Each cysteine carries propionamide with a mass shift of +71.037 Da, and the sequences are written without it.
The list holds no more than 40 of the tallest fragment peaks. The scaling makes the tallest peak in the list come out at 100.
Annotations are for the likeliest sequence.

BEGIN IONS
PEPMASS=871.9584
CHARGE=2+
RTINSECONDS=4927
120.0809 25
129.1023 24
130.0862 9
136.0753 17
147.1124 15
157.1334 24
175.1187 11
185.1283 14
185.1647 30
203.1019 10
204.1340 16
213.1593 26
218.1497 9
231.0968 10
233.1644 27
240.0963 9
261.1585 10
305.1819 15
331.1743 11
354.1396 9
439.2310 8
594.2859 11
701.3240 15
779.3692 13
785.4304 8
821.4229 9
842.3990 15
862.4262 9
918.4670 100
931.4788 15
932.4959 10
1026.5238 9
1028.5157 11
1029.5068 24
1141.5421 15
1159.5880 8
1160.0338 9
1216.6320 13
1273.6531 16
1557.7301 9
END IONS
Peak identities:
147.1124: y1 +K
218.1497: y2 +A
594.2859: y5 +NFD
918.4670: y9
1216.6320: y12 +GLQ
1273.6531: y13 +G
129.1023: y1-H2O
130.0862: y1-NH3
1028.5157: y10-H2O
1029.5068: y10-NH3
439.2310: int. PGGLN
120.0809: immonium F
Best hit: VVE(me)QGGLQPGGLNFDAK (0.30); or something unlisted (0.70)
Precursor neutral mass: 1741.902 Da

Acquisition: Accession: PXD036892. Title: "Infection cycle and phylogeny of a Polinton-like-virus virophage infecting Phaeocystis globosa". Experimental condition: method: Q Exactive HF. The proteins underwent trypsin digestion. The experiment used HCD for fragmentation.